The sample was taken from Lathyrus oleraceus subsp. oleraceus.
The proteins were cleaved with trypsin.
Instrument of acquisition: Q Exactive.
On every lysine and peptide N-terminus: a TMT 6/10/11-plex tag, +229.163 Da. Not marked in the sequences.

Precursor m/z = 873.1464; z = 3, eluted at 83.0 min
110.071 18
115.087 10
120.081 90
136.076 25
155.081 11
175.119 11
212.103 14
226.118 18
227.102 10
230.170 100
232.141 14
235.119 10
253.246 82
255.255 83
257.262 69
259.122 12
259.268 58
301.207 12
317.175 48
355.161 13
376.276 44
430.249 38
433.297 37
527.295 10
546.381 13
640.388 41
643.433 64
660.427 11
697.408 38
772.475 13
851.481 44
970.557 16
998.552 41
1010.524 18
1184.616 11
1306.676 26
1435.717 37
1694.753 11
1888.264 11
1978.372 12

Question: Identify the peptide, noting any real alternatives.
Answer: AEPLGPGFWVGVQYDEPLGK - 90%

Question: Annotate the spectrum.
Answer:
ion	m/z
imm(F)	120.081
imm(Y)	136.076
internal GP	155.081
internal GPG	212.103
internal EP	227.102
tag ion	230.170
b1	301.207
y1	376.276
b2	430.249
y2	433.297
y3	546.381
b4	640.388
y4	643.433
b5	697.408
y5	772.475
b7	851.481
a8	970.557
b8	998.552

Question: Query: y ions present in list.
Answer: y1, y2, y3, y4 and y5.

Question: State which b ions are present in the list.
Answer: b1, b2, b4, b5, b7 and b8.

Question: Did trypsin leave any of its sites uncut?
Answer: None were missed.